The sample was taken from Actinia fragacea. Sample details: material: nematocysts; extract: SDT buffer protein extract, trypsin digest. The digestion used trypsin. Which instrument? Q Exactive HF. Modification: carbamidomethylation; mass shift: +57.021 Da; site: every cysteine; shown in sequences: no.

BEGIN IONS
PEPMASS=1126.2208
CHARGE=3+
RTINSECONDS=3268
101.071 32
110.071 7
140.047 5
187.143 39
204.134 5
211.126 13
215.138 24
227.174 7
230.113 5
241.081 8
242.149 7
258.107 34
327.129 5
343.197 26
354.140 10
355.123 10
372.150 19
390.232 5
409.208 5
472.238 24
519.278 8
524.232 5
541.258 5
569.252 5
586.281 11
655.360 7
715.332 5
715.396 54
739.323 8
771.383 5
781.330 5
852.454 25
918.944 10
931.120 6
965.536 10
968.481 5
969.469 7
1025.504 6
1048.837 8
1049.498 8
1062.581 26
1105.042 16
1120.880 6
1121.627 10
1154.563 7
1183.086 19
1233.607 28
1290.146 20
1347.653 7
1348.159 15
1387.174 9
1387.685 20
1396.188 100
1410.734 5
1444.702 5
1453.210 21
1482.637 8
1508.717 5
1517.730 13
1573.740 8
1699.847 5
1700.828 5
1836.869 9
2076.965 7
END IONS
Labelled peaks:
  204.134 y2
  390.232 y4
  519.278 y5
  715.396 y7
  852.454 y8
  965.536 y9
  1121.627 y11
  655.360 y13^2+
  1699.847 y16
  1836.869 y17
  918.944 y17^2+
  968.481 y18^2+
  1105.042 y20^2+
  1154.563 y21^2+
  1183.086 y22^2+
  1233.607 y23^2+
  1290.146 y24^2+
  1347.653 y25^2+
  1396.188 y26^2+
  1453.210 y27^2+
  1517.730 y28^2+
  215.138 b2
  343.197 b3
  472.238 b4
  586.281 b5
  1387.174 y26-H2O^2+
  1387.685 y26-NH3^2+
  1444.702 y27-NH3^2+
  1508.717 y28-H2O^2+
  569.252 b5-NH3
  781.330 b7-NH3
  187.143 a2
  230.113 QE-CO internal
  242.149 LQ internal
  258.107 QE internal
  327.129 NPD internal
  354.140 QEN-H2O internal
  372.150 QEN internal
  101.071 Imm-Q
  110.071 Imm-H
  1348.159 y25^2+ M+1
Peptide candidates:
1) TLQENPDLTGVCIVHCETSTGVIHPVESVGK	0.99
Modifications: only the fixed ones
Chemical formula: C143H234N40O50S2
Calculated mass: 3375.6439 Da
Precursor mass error: -1.0 ppm
Cleavages seen: 21 of 30
Precursor neutral mass: 3375.641 Da